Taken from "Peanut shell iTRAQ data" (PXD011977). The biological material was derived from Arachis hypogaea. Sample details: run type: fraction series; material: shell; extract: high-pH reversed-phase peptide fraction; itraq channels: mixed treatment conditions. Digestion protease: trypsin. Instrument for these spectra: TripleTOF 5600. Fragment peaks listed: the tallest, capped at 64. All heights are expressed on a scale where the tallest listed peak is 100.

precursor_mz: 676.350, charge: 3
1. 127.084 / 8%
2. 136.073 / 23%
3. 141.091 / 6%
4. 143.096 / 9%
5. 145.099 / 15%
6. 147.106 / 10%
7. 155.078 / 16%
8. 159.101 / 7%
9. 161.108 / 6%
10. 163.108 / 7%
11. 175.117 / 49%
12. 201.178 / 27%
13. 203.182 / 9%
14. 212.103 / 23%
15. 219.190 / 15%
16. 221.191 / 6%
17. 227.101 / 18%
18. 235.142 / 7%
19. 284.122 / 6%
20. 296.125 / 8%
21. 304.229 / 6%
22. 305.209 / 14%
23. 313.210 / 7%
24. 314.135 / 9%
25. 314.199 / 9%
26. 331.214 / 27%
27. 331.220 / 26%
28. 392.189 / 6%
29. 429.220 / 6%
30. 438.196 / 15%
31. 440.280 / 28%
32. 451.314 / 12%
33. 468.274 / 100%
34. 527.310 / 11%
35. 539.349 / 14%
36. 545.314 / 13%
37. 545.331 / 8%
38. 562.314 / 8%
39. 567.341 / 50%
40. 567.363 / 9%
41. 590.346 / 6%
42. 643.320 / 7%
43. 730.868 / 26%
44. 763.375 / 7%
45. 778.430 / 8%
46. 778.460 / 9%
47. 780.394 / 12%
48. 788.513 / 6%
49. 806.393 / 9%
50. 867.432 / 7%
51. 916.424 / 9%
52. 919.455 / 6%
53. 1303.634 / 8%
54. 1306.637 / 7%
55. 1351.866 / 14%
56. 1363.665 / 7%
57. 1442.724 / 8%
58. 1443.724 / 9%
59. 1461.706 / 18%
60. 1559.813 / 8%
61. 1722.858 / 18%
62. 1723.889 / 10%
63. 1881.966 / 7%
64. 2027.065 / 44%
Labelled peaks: 468.274 [b1]; 567.341 [b2]; 175.117 [y1]; 440.280 [a1]; 730.868 [y13(2+)]; 331.220 [y2]; 136.073 [Imm-Y]; 212.103 [int. PGG]; 227.101 [int. PE]; 438.196 [int. PGGPE]; 539.349 [a2]; 545.314 [y4]; 780.394 [y14(2+)]; 527.310 [y4-18]; 314.199 [y2-17]; 1443.724 [y13-18 M+1]; 806.393 [y6-17]; 314.135 [int. PES]; 1442.724 [y13-18]; 296.125 [int. PES-18]; 778.430 [b5]; 313.210 [y2-18]; 1306.637 [y11]; 1363.665 [y12]; 643.320 [y5-17]; 284.122 [int. GPE]; 429.220 [y3-17]; 919.455 [y7-17]
Call: (itraq8)-YVPGGPESIYDVDRR (0.99)
Molecular formula: C83[13C]7H139N24[15N]O28
Share of listed intensity explained: 56%
Backbone bonds with an ion: 8 of 14
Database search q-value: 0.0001
Measured neutral mass: 2026.028 Da
Order not fixed by the main ion series: P6-D11, V12-D13